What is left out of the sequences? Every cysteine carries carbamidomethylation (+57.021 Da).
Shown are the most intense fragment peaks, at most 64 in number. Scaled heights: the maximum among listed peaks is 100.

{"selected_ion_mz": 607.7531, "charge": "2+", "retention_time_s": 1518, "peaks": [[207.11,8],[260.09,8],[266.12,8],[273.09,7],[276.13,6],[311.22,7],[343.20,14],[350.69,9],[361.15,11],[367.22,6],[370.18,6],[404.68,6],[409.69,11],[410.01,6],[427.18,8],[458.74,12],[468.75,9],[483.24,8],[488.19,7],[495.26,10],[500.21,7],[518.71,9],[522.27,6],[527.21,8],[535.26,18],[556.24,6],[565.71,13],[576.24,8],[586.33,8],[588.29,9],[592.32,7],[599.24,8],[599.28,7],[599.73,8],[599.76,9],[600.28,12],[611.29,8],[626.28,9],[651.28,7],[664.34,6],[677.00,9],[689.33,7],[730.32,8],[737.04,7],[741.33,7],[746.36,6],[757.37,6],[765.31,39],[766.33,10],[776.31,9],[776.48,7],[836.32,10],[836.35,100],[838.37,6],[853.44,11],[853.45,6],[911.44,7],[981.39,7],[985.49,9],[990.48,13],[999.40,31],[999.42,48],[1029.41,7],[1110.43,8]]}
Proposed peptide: NTYADDLDCK (probable, 90%)
Modified residues: only the fixed ones; Mass error: -0.4 ppm; Explained intensity: 32%; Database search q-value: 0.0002; Species: Candidatus Lokiarchaeum; Precursor neutral mass: 1213.492 Da; Order taken from the database: N1-T2, L7-K10
Matched peaks: 836.35 y7; 765.31 y6; 999.40 y8; 535.26 y4; 361.15 b3-H2O; 776.31 b7-NH3; 599.24 precursor-NH3++; 500.21 y8++; 981.39 y8-H2O

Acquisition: Sampled organism(s): Candidatus Lokiarchaeum ossiferum. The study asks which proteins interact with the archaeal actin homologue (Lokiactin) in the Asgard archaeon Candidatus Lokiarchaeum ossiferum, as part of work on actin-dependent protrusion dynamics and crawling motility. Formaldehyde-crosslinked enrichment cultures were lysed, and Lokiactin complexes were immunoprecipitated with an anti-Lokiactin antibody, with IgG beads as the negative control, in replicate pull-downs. Recorded for this sample: material: formaldehyde-crosslinked cell lysate; treatment: anti-Lokiactin antibody pull-down; extract: immunoprecipitation, on-bead digest. Proteins were proteolysed with trypsin. Acquired on timsTOF HT.